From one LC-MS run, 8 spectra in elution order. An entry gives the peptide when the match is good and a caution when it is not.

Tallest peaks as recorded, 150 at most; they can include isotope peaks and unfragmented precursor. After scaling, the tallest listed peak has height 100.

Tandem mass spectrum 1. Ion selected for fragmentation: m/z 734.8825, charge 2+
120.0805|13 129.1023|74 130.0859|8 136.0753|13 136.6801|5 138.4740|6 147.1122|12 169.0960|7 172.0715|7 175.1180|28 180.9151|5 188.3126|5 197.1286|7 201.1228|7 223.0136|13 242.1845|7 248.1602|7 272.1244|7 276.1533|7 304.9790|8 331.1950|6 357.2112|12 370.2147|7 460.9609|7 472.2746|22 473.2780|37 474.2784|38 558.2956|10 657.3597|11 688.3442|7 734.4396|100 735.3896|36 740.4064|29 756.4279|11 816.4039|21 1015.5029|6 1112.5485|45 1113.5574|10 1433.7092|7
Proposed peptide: LKDPAQGAAQWQR - 95%
Mods: none
Chemical formula: C64H101N21O19
Error: -5.3 ppm
Backbone bonds with an ion: 6 of 12
Taxon: Mus musculus
Order not fixed by the main ion series: L1-K2, A5-Q6, G7-A8, A9-Q12
Fragment matches: 175.12 (y1); 242.18 (b2); 357.21 (b3); 688.34 (y5); 816.40 (y7); 1015.50 (y9); 1112.55 (y10); 1113.56 (y10 13C)

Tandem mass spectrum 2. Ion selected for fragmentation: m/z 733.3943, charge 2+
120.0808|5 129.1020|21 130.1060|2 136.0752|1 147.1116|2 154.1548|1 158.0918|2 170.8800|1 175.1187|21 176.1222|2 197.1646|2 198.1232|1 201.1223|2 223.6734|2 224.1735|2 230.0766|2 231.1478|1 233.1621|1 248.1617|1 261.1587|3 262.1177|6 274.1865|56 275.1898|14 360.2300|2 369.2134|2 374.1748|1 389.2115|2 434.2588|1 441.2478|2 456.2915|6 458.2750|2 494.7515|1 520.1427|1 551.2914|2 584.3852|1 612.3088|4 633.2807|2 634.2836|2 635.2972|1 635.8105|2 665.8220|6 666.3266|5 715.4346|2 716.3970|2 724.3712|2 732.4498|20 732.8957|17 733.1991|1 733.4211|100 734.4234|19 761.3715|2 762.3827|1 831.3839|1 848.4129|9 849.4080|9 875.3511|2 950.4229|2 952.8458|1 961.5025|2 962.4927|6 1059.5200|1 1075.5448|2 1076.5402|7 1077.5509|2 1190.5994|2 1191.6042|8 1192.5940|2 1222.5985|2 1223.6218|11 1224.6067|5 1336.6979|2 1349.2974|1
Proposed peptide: no reliable match

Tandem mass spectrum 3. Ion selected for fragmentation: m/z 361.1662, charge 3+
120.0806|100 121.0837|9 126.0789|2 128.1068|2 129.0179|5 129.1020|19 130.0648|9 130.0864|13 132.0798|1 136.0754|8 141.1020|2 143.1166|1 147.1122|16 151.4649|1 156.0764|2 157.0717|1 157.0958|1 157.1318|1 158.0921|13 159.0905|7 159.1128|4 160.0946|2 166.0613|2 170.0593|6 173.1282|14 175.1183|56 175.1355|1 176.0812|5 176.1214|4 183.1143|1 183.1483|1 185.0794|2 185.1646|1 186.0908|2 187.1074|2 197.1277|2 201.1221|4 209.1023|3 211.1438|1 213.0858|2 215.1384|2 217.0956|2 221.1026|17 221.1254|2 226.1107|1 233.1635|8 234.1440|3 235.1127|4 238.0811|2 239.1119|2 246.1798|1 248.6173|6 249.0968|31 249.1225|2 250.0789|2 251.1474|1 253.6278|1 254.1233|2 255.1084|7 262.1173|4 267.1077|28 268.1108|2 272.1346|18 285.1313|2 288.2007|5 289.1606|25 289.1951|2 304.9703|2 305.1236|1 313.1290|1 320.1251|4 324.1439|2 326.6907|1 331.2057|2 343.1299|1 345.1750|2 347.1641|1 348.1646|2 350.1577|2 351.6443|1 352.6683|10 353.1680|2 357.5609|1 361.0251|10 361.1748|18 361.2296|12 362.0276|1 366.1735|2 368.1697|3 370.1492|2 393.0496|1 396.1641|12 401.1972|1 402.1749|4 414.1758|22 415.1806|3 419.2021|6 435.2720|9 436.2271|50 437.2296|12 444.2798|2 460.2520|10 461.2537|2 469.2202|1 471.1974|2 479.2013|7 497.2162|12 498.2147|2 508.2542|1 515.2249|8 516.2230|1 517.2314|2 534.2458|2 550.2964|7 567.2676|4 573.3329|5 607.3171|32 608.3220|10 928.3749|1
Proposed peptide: EHFTMFNR - 99%
Mods: none
Chemical formula: C48H68N14O13S
Error: -4.0 ppm
Backbone bonds with an ion: 6 of 7
Taxon: Mus musculus
Order not fixed by the main ion series: E1-H2
Fragment matches: 120.08 (imm(F)); 121.08 (imm(F) 13C); 158.09 (y1-NH3); 175.12 (y1); 176.12 (y1 13C); 221.13 (internal-FT-CO); 239.11 (a2); 249.10 (b2-H2O); 249.12 (internal-FT); 262.12 (internal-FN); 267.11 (b2); 268.11 (b2 13C); 272.13 (y2-NH3); 285.13 (internal-HF); 289.16 (y2); 396.16 (b3-H2O); 414.18 (b3); 415.18 (b3 13C); 419.20 (y3-NH3); 436.23 (y3); 437.23 (y3 13C); 497.22 (b4-H2O); 498.21 (b4-H2O 13C); 515.22 (b4); 567.27 (y4)

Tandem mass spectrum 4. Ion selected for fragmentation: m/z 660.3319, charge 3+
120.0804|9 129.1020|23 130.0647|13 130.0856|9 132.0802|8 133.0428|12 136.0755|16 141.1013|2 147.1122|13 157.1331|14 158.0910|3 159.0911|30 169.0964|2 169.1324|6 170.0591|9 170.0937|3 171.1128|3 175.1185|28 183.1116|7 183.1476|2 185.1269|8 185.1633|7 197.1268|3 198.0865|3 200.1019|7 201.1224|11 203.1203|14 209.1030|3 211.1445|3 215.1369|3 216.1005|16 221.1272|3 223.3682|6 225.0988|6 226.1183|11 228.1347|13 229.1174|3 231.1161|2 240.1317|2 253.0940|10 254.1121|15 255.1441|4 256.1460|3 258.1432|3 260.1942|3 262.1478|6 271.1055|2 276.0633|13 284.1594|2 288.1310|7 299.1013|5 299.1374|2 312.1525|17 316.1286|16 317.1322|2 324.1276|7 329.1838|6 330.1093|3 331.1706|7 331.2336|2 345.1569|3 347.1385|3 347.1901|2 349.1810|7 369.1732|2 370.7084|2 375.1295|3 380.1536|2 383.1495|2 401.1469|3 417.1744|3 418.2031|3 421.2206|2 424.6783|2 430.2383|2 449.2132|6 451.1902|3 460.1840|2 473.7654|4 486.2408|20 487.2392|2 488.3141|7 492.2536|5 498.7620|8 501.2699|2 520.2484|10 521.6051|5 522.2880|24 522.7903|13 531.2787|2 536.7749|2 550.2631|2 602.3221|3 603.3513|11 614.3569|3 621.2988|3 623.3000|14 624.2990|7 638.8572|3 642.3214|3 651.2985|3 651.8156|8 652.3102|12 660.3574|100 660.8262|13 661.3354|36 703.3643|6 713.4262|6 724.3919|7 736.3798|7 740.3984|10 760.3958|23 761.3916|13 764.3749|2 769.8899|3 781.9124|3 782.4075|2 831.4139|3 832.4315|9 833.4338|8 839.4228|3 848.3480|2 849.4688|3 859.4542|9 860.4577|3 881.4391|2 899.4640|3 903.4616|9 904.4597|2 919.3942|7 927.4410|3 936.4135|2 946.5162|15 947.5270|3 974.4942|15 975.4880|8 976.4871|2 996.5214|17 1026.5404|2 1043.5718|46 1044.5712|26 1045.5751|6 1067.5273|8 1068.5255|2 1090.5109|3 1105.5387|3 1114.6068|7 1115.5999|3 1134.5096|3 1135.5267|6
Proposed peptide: WETPVDHAPPLLHHSSR - 99%
Mods: none
Chemical formula: C89H131N27O25
Error: -3.6 ppm
Backbone bonds with an ion: 12 of 16
Taxon: Mus musculus
Order not fixed by the main ion series: W1-E2, P4-H7
Fragment matches: 158.09 (y1-NH3); 159.09 (imm(W)); 175.12 (y1); 262.15 (y2); 288.13 (a2); 312.15 (y5²⁺); 316.13 (b2); 317.13 (b2 13C); 324.13 (internal-DHA); 331.17 (y3-H2O); 349.18 (y3); 417.17 (b3); 449.21 (internal-PVDH); 473.77 (y8²⁺); 486.24 (y4); 520.25 (internal-PVDHA); 521.61 (y14³⁺); 522.29 (y9²⁺); 522.79 (y9²⁺ 13C); 623.30 (y5); 624.30 (y5 13C); 736.38 (y6); 781.91 (y14²⁺); 782.41 (y14²⁺ 13C); 832.43 (y15²⁺); 849.47 (y7); 936.41 (b8); 946.52 (y8); 947.53 (y8 13C); 1026.54 (y9-NH3); 1043.57 (y9); 1044.57 (y9 13C); 1045.58 (y9 13C2); 1114.61 (y10)

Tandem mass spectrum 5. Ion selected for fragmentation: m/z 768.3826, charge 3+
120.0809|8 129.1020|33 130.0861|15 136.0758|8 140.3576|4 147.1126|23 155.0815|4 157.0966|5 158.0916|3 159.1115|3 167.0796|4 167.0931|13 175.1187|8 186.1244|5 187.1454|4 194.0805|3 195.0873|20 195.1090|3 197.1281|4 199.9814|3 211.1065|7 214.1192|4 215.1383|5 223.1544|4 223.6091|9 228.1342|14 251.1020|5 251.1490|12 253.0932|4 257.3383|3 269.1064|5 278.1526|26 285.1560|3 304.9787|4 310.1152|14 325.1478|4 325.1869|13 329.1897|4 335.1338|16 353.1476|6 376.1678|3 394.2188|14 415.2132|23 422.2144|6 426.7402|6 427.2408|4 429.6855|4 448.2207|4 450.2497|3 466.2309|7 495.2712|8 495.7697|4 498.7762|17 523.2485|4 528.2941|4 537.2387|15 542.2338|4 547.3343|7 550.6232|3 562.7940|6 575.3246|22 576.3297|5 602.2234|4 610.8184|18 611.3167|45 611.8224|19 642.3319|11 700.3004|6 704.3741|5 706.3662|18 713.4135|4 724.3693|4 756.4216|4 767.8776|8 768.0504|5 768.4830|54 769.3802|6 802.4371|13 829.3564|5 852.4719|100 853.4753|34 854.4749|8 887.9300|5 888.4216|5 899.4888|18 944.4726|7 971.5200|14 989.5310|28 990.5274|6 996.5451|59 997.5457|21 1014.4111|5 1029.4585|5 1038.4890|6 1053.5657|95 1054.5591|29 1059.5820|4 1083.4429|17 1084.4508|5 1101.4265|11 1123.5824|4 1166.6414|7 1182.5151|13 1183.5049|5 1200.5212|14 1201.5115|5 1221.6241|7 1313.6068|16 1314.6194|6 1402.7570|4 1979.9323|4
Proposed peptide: unknown

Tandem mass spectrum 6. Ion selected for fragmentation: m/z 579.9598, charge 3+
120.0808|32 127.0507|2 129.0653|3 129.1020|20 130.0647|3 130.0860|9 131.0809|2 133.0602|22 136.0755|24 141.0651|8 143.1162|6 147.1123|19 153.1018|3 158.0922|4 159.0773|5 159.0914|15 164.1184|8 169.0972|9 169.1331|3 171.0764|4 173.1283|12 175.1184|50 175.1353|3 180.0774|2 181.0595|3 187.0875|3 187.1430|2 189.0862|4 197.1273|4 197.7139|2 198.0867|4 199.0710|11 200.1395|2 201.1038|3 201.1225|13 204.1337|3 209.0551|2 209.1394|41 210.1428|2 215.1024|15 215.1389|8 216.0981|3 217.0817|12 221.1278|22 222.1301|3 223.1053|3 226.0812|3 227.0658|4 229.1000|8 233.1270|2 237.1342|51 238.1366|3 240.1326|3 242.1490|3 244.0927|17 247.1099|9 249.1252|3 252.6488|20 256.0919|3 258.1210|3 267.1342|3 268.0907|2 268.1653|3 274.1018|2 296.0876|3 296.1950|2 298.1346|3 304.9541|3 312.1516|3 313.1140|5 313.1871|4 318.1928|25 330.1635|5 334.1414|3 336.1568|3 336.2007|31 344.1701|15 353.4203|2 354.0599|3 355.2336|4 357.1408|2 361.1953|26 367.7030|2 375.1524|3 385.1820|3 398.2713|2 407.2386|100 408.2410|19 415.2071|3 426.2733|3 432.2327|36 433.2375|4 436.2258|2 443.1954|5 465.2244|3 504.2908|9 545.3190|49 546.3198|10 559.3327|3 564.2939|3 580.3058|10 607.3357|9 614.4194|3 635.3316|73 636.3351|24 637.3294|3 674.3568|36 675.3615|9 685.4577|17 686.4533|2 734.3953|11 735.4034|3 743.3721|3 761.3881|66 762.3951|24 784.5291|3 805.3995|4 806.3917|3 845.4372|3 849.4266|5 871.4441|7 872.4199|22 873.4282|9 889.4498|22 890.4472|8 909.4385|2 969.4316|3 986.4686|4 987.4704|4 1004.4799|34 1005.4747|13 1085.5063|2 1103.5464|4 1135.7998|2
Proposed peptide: HVVAPMVDQSELAWR - 99%
Mods: none
Chemical formula: C77H120N22O22S
Error: -5.3 ppm
Backbone bonds with an ion: 13 of 14
Taxon: Mus musculus
Order not fixed by the main ion series: H1-V2
Fragment matches: 158.09 (y1-NH3); 159.09 (imm(W)); 169.10 (internal-AP); 175.12 (y1); 189.09 (internal-SE-CO); 198.09 (internal-QS-H2O); 199.07 (internal-SE-H2O); 201.10 (internal-PM-CO); 209.14 (a2); 210.14 (a2 13C); 215.10 (internal-VD); 216.10 (internal-QS); 217.08 (internal-SE); 229.10 (internal-PM); 237.13 (b2); 238.14 (b2 13C); 244.09 (internal-DQ); 252.65 (b5²⁺); 258.12 (internal-AW); 268.17 (internal-VAP); 312.15 (internal-SEL-H2O); 318.19 (b3-H2O); 330.16 (internal-SEL); 336.20 (b3); 344.17 (y2-NH3); 361.20 (y2); 367.70 (b7²⁺); 407.24 (b4); 408.24 (b4 13C); 415.21 (y3-NH3); 432.23 (y3); 433.24 (y3 13C); 436.23 (y7-H2O²⁺); 443.20 (internal-PMVD); 504.29 (b5); 545.32 (y4); 546.32 (y4 13C); 607.34 (a6); 635.33 (b6); 636.34 (b6 13C); 674.36 (y5); 675.36 (y5 13C); 734.40 (b7); 735.40 (b7 13C); 743.37 (y6-H2O); 761.39 (y6); 762.40 (y6 13C); 849.43 (b8); 871.44 (y7-H2O); 872.42 (y7-NH3); 873.43 (y7-NH3 13C); 889.45 (y7); 890.45 (y7 13C); 986.47 (y8-H2O); 987.47 (y8-H2O 13C); 1004.48 (y8); 1005.47 (y8 13C); 1103.55 (y9)
Looks chimeric with: GTDTVAGIALIK (2+), giving 147.11 (y1); 159.08 (b2); 274.10 (b3); 375.15 (b4); 614.42 (y6); 685.46 (y7); 784.53 (y8)

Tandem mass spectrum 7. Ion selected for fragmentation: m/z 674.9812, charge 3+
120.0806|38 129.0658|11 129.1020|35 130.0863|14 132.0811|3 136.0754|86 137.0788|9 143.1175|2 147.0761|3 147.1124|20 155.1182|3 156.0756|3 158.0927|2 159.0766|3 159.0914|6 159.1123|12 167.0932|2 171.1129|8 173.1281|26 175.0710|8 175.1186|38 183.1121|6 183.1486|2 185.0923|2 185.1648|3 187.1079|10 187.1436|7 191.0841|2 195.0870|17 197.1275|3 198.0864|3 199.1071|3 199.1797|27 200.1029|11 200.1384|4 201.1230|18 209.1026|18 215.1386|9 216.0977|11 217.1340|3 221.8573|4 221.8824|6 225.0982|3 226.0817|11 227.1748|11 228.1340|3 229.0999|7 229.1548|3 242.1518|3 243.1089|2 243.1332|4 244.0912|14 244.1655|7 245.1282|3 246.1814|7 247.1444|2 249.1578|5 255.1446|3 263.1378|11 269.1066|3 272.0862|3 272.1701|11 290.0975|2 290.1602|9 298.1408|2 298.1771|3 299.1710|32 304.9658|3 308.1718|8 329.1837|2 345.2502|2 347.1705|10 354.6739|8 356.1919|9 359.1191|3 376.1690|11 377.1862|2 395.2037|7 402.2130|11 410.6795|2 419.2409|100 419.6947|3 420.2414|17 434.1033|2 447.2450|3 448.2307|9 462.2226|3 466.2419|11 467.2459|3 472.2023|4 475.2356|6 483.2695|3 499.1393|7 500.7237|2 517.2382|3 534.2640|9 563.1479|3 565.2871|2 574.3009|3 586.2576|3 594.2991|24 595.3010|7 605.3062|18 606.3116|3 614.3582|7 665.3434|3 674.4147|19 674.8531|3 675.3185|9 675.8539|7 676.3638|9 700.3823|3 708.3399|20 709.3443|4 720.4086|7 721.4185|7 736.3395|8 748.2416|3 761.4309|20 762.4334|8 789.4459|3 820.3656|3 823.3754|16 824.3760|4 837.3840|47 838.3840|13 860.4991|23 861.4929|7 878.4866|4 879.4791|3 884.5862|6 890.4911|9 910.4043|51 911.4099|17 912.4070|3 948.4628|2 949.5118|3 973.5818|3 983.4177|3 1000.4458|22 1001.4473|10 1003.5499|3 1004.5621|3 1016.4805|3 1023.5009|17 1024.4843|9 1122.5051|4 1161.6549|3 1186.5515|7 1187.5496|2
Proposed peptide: HAVSAQNEYISSMADPFR - 99%
Mods: none
Chemical formula: C87H131N25O29S
Error: -2.3 ppm
Backbone bonds with an ion: 15 of 17
Taxon: Mus musculus
Order not fixed by the main ion series: H1-A2, P16-F17
Fragment matches: 120.08 (imm(F)); 136.08 (imm(Y)); 137.08 (imm(Y) 13C); 143.12 (internal-AV-CO); 147.08 (internal-SS-CO); 158.09 (y1-NH3); 159.08 (internal-SA); 159.11 (internal-VS-CO); 171.11 (internal-AV); 173.13 (internal-IS-CO); 175.07 (internal-SS); 175.12 (y1); 183.11 (internal-IS-H2O); 187.11 (internal-VS); 200.10 (internal-AQ); 201.12 (internal-IS); 209.10 (b2); 216.10 (internal-NE-CO); 217.13 (internal-PF-CO); 226.08 (internal-NE-H2O); 243.11 (internal-QN); 244.09 (internal-NE); 245.13 (internal-PF); 290.16 (b3-H2O); 308.17 (b3); 329.18 (internal-AVSA); 354.67 (b7²⁺); 395.20 (b4); 402.21 (y3-NH3); 410.68 (b8-NH3²⁺); 419.24 (y3); 420.24 (y3 13C); 448.23 (b5-H2O); 466.24 (b5); 467.25 (b5 13C); 500.72 (b9²⁺); 517.24 (y4-NH3); 534.26 (y4); 594.30 (b6); 595.30 (b6 13C); 605.31 (y5); 606.31 (y5 13C); 708.34 (b7); 709.34 (b7 13C); 736.34 (y6); 820.37 (b8-NH3); 823.38 (y7); 824.38 (y7 13C); 837.38 (b8); 838.38 (b8 13C); 910.40 (y8); 911.41 (y8 13C); 912.41 (y8 13C2); 983.42 (b9-NH3); 1000.45 (b9); 1001.45 (b9 13C); 1023.50 (y9); 1186.55 (y10); 1187.55 (y10 13C)

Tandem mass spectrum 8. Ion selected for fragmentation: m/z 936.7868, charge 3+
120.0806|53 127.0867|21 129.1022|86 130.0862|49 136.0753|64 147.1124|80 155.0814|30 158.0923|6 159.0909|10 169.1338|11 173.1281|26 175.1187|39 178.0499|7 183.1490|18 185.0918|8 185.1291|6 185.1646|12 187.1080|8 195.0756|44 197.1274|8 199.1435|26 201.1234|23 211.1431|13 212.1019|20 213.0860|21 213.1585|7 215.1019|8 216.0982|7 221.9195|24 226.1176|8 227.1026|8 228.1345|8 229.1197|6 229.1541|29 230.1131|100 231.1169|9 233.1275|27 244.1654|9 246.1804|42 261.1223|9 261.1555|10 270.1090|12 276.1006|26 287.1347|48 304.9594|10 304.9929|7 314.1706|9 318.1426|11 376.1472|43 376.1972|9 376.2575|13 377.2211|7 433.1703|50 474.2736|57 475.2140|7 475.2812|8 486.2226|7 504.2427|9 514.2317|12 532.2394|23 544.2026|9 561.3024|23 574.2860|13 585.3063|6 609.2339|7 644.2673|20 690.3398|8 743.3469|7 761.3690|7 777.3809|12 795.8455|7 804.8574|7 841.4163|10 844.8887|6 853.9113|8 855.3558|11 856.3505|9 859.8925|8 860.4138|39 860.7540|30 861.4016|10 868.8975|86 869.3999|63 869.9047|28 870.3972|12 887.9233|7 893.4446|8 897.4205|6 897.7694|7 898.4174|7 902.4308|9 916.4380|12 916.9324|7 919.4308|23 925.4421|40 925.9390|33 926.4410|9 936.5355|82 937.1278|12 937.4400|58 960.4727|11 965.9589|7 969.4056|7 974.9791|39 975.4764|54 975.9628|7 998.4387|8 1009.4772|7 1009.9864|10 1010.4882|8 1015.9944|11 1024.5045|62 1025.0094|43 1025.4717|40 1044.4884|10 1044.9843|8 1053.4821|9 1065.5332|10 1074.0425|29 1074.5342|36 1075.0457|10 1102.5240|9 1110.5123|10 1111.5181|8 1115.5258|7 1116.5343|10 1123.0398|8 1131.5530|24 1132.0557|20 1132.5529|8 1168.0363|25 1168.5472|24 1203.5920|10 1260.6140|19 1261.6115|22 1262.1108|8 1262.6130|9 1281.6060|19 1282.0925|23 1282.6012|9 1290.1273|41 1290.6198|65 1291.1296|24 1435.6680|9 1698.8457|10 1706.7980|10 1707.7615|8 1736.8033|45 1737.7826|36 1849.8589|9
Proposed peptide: unassigned

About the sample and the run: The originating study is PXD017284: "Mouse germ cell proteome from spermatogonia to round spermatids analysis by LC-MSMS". Sample from Mus musculus. Experimental condition: material: male germ cells; fraction: fraction 3. Cleavage enzyme: trypsin. The fragmentation method was HCD, and the measurements were made on Q Exactive HF.